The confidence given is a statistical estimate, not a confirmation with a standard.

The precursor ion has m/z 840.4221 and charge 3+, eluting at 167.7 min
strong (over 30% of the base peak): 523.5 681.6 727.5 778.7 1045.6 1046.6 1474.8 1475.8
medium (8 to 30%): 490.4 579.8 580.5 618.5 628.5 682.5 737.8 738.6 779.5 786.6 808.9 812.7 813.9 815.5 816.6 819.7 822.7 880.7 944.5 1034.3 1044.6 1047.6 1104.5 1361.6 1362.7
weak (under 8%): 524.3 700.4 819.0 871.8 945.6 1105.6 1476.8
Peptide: [+229.1629]-LEDIDEC[+57.0215]QELPGLC[+57.0215]QGGK[+229.1629]
Assignment confidence: almost certain
Molecular formula: C100[13C]8H177N25[15N]2O37S2 | Explained intensity: 56% | Bond coverage: 10 of 17 | Protein match: Fibrillin-1 (Fbn1, Q61554) | Taxon: Mus musculus | Residues whose order the peaks leave open: L1-I4, Q8-E9, G12-L13, G16-K18
Ion assignments:
* 681.6 = b9²⁺
* 523.5 = y8²⁺
* 1045.6 = y8
* 1046.6 = y8 13C
* 1474.8 = b10
* 1475.8 = b10 13C
* 944.5 = b6
* 490.4 = y3
* 618.5 = y4
* 579.8 = y9²⁺
* 737.8 = b10²⁺
* 1361.6 = b9
* 1104.5 = b7
* 1362.7 = b9 13C
* 786.6 = b11²⁺
* 815.5 = b5
* 700.4 = b4
* 871.8 = b13²⁺
* 945.6 = b6 13C
* 1105.6 = b7 13C

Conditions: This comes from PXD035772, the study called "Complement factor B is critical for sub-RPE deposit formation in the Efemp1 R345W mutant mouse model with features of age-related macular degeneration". The analysed material came from Mus musculus. Digest: trypsin. Instrument used: Orbitrap Fusion Lumos. Fragmentation used: CID. Low-resolution MS/MS; allow 0.5 m/z on fragment masses.